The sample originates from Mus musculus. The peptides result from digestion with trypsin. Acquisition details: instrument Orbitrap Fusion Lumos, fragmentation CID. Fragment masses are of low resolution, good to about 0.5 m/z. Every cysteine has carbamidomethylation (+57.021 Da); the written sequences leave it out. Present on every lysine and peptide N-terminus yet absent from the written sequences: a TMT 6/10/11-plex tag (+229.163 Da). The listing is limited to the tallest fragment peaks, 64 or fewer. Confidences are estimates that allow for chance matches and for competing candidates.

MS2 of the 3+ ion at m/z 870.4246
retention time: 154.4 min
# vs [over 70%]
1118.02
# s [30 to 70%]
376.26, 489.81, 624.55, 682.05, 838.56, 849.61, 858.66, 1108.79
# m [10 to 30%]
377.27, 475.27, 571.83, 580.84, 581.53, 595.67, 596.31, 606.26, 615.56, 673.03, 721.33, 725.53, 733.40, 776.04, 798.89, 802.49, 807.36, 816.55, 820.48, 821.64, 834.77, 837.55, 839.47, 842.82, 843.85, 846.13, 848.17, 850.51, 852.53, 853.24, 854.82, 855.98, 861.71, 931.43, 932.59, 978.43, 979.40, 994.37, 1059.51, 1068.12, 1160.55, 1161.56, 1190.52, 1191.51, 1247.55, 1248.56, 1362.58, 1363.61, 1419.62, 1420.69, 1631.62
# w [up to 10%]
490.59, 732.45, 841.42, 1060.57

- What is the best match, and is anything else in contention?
  - LLM(ox)QAEQTSDGPDPCDMVK (0.99)

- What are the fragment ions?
  m/z 376.26: y1
m/z 377.27: y1 isotope
m/z 475.27: y2
m/z 489.81: y6^2
m/z 606.26: y3
m/z 624.55: b9^2 or y9^2
m/z 673.03: b10-H2O^2 or y10-H2O^2
m/z 682.05: y10^2 or b10^2
m/z 721.33: y4
m/z 725.53: y11^2
m/z 776.04: y12^2
m/z 802.49: b5
m/z 807.36: b13-H2O^2
m/z 816.55: b13^2
m/z 931.43: b6
m/z 932.59: b6 isotope
m/z 978.43: y6
m/z 979.40: y6 isotope
m/z 1059.51: b7
m/z 1060.57: b7 isotope
m/z 1068.12: b17^2
m/z 1108.79: b18-H2O^2
m/z 1160.55: b8
m/z 1161.56: b8 isotope
m/z 1190.52: y8
m/z 1247.55: y9 or b9
m/z 1362.58: y10 or b10
m/z 1419.62: b11
m/z 1420.69: b11 isotope
m/z 1631.62: b13

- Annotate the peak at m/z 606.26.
  The annotation at m/z 606.26 is y3, which stands for the last 3 residues (MVK), charge 1+.

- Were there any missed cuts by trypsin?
  None present.